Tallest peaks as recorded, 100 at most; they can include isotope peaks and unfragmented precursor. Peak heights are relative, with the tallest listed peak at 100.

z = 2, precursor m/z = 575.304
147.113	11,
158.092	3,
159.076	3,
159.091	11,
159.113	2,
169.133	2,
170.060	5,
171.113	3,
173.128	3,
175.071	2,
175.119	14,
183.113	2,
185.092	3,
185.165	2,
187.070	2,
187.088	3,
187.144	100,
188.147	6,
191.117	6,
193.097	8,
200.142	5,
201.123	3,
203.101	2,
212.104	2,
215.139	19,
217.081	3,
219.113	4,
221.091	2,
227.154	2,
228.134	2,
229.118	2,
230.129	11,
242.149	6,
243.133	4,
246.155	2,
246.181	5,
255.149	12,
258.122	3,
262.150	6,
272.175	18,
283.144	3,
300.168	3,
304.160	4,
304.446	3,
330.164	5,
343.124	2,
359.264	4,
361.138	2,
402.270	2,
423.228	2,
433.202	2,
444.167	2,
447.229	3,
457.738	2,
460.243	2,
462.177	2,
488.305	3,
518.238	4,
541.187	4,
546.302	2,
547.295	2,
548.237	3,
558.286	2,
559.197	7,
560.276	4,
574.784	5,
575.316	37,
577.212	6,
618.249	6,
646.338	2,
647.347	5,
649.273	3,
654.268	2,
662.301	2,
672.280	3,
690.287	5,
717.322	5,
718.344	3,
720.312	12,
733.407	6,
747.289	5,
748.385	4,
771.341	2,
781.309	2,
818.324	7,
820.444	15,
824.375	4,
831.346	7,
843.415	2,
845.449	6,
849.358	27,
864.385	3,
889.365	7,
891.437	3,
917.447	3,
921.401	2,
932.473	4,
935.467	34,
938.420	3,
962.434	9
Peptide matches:
#1 TLDSGTSEIVK (high, 99%)
Mods: none | From protein: ESF1 homolog (ESF1, Q9H501) | Location: 187-197 | Taxon: Homo sapiens | Order taken from the database: T1-L2, G5-S7
Assigned peaks: a2 at 187.144; y9 at 935.467; b2 at 215.139; y8 at 820.444; y1 at 147.113; y7 at 733.407; a2 isotope at 188.147; b3 at 330.164; y2 at 246.181; y3 at 359.264; y9-H2O at 917.447; y4 at 488.305; b7 at 662.301

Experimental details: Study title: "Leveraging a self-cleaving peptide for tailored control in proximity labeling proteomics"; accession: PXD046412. Species: Homo sapiens. Sample conditions: material: cells; extract: streptavidin pull-down of biotinylated proteins. The proteins were cleaved with trypsin. What were the spectra measured on? Q Exactive HF. Fragments with a clear isotope pattern were recalculated as singly charged ions.